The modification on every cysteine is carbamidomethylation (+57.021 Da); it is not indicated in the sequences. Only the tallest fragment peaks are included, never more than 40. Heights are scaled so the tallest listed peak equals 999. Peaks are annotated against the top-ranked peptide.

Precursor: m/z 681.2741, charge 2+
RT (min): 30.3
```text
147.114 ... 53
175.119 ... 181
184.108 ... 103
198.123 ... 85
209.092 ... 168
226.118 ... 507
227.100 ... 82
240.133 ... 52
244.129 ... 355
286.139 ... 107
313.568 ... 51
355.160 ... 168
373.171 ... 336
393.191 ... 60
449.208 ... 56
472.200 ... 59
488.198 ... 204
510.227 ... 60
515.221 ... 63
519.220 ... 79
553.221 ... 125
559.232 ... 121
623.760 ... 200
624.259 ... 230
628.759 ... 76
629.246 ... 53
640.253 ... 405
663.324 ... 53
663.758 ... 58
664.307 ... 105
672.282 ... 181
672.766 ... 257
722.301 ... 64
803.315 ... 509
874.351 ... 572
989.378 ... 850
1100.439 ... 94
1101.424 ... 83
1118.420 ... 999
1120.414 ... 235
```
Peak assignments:
| m/z | ion |
|---|---|
| 175.119 | y1 +R |
| 393.191 | y3 +SM |
| 553.221 | y4 +C |
| 640.253 | y5 +S |
| 803.315 | y6 +Y |
| 874.351 | y7 +A |
| 989.378 | y8 +D |
| 1118.420 | y9 +E |
| 623.760 | y10(2+) +K |
| 244.129 | b2 +DK |
| 373.171 | b3 +E |
| 488.198 | b4 +D |
| 559.232 | b5 +A |
| 722.301 | b6 +Y |
| 226.118 | b2-H2O |
| 227.100 | b2-NH3 |
| 355.160 | b3-H2O |
| 672.766 | p-NH3(2+) |
| 624.259 | y10(2+) 13C |
Possible sequences:
- DKEDAYSCSMR: 99%
Molecular formula: C53H84N16O22S2; Precursor mass error: -3.7 ppm; Matched intensity: 77%; Cleavages seen: 9 of 10; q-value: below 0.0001; From protein: Leucine-rich PPR motif-containing protein, mitochondrial (Lrpprc, G3GV47); Measured neutral mass: 1360.534 Da

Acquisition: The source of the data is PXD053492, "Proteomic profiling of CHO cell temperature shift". The biological material was derived from Cricetulus griseus. Sample details: strain: CHO-K1 (monoclonal antibody producing); material: cells; medium: SFM-II; treatment: temperature shift to 31 °C. Digest: trypsin. MS instrument: Orbitrap Eclipse | fragmentation: HCD.